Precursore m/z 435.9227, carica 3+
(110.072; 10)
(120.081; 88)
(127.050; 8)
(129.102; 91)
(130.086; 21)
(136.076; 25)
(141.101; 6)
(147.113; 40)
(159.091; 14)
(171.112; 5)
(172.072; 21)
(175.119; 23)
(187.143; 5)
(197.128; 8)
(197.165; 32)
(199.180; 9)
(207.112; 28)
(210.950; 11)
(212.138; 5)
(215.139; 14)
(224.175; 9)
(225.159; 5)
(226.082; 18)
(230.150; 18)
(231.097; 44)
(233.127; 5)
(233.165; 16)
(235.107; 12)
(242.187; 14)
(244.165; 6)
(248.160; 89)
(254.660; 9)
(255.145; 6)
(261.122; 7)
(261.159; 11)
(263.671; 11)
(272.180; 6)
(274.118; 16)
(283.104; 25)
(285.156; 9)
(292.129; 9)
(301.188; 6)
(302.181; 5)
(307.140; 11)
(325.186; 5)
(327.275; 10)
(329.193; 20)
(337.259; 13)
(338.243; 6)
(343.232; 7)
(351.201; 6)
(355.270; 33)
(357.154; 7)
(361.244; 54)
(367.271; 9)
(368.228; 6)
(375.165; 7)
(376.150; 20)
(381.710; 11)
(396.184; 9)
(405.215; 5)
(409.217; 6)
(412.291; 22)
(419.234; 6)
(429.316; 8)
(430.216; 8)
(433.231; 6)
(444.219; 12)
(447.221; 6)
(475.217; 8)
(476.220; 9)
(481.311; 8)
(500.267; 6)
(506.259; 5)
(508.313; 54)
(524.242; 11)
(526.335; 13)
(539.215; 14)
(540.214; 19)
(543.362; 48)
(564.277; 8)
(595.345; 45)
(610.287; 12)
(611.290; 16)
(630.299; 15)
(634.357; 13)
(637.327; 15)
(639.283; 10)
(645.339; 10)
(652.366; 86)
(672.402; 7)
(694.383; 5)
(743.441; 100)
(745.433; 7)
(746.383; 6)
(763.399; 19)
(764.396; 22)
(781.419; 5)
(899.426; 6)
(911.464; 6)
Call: KILGNQGSFLTK (0.99)
Calculated mass: 1304.7452 Da; Neutral mass: 1304.746 Da; Stretches of unproven order: K1-I2
Interpreted peaks: 120.081 = immonium F | 129.102 = y1-H2O | 130.086 = y1-NH3 | 147.113 = y1 | 171.112 = int. LG | 172.072 = int. GN | 187.143 = int. LT-CO | 197.128 = int. LT-H2O | 207.112 = int. SF-CO | 215.139 = int. LT | 224.175 = b2-H2O | 225.159 = b2-NH3 | 230.150 = y2-H2O | 233.165 = int. FL-CO | 235.107 = int. SF | 242.187 = b2 | 248.160 = y2 | 254.660 = y4^2 | 261.159 = int. FL | 263.671 = b5^2 | 274.118 = int. GSF-H2O | 285.156 = int. LGN | 292.129 = int. GSF | 327.275 = a3 | 337.259 = b3-H2O | 338.243 = b3-NH3 | 343.232 = y3-H2O | 355.270 = b3 | 357.154 = int. GNQG | 361.244 = y3 | 381.710 = y7-H2O^2 | 405.215 = int. GSFL | 412.291 = b4 | 508.313 = y4 | 526.335 = b5 | 595.345 = y5 | 634.357 = y6-H2O | 652.366 = y6 | 694.383 = b7-NH3 | 763.399 = y7-NH3 | 781.419 = b8-NH3

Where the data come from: The sample material stems from Homo sapiens. Spectra were acquired by HCD fragmentation.